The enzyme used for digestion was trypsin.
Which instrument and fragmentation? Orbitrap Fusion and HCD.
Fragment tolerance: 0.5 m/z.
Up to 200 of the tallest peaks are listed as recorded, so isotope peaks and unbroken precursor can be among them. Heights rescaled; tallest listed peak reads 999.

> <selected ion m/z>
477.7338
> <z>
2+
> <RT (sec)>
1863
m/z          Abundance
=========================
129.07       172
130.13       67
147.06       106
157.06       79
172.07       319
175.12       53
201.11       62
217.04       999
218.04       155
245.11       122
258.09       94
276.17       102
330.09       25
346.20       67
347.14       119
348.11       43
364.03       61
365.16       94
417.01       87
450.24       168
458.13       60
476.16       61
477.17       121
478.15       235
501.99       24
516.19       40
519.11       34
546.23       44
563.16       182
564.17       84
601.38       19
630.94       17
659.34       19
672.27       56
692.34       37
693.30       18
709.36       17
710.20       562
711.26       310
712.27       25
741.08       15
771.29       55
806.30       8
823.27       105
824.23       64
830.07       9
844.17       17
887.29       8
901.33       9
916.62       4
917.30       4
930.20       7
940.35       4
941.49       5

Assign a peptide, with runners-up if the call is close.
- MIFSEAEK 99%

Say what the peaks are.
  129.07 y1-H2O
  147.06 y1
  217.04 a2
  245.11 b2
  258.09 y2-H2O
  276.17 y2
  330.09 y3-NH3
  347.14 y3
  364.03 a3
  458.13 y4-H2O
  546.23 y5-NH3
  563.16 y5
  564.17 y5 13C
  692.34 y6-H2O
  710.20 y6
  711.26 y6 13C
  823.27 y7
  824.23 y7 13C

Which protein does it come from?
MGC82602 protein (MGC82602, Q6GPU5), residues 1 to 8 (other genes whose proteins hold it: 1).